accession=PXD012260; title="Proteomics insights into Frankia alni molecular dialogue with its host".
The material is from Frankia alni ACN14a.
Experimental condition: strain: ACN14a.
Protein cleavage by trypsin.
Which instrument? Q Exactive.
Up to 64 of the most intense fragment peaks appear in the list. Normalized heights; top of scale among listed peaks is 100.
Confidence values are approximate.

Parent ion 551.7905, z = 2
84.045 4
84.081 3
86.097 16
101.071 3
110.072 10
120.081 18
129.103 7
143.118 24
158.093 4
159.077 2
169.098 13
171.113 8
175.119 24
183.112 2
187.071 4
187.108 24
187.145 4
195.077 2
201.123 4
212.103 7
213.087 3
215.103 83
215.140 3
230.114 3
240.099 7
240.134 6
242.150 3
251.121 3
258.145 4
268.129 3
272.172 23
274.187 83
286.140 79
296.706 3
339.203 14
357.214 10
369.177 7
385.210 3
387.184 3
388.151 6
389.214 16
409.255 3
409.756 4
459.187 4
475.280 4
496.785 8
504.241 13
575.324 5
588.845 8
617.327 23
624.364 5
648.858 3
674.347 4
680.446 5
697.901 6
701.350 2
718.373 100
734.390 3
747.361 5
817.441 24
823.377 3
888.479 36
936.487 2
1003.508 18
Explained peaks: y1 (175.12), y2 (274.19), y3 (389.21), y4 (504.24), y5 (617.33), y6 (718.37), y7 (817.44), y8 (888.48), y9 (1003.51), b2 (215.10), b3 (286.14), b4 (385.21), y1-NH3 (158.09), y6-NH3 (701.35), b3-H2O (268.13), a2 (187.11), a3 (258.15), a4 (357.21), internal AV-CO (143.12), internal DA-CO (159.08), internal AV (171.11), internal VT-H2O (183.11), internal DA (187.07), internal TL-CO (187.15), internal VT (201.12), internal TL (215.14), internal DAVT (387.18), imm L/I (86.10)
Best match: VDAVTLDDVR [99%]
Mods: none; Molecular formula: C46H79N13O18; Calculated mass: 1101.5666 Da; Bonds covered: 9 of 9; Protein match: Zinc protease (FRAAL5752, Q0RDT2); Protein positions: 431-440; Taxon: Frankia alni; Stretches of unproven order: none